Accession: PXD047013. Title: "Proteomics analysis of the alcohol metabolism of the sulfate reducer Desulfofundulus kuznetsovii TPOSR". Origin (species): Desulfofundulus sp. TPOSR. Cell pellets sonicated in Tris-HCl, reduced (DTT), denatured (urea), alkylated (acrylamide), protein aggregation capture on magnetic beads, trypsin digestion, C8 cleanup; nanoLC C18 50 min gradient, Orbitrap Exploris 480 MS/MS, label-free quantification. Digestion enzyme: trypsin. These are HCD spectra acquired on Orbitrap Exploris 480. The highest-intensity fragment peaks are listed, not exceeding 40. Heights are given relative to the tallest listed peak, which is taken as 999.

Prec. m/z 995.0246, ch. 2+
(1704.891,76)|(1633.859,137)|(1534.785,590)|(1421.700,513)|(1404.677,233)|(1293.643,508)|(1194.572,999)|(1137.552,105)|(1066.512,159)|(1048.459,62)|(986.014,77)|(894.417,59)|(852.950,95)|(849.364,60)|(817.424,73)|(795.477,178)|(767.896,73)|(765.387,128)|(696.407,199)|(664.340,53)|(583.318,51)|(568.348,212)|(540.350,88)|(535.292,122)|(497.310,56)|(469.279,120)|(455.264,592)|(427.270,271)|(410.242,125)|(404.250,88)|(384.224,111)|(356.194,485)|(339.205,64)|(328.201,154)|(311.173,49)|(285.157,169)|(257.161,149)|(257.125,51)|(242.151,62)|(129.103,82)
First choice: AGGVAVIQVGAATETEMKEK [very strong]
Theoretical neutral mass: 1988.0248 Da; Precursor neutral mass: 1988.035 Da; Peptide ends: one end was not made by the enzyme; Order not shown by the fragments: A1-V4, A12-E14, K18-K20
Explained peaks: y1-H2O = 129.103; int. IQ = 242.151; a4 = 257.161; b4 = 285.157; a5 = 328.201; b5 = 356.194; y3 = 404.250; a6 = 427.270; b6 = 455.264; y4 = 535.292; a7 = 540.350; b7 = 568.348; y5 = 664.340; b8 = 696.407; y6 = 765.387; y14^2 = 767.896; b9 = 795.477; y15^2 = 817.424; y16^2 = 852.950; precursor-H2O^2 = 986.014; y9 = 1066.512; y10 = 1137.552; y11 = 1194.572; y12 = 1293.643; y13-NH3 = 1404.677; y13 = 1421.700; y14 = 1534.785; y15 = 1633.859; y16 = 1704.891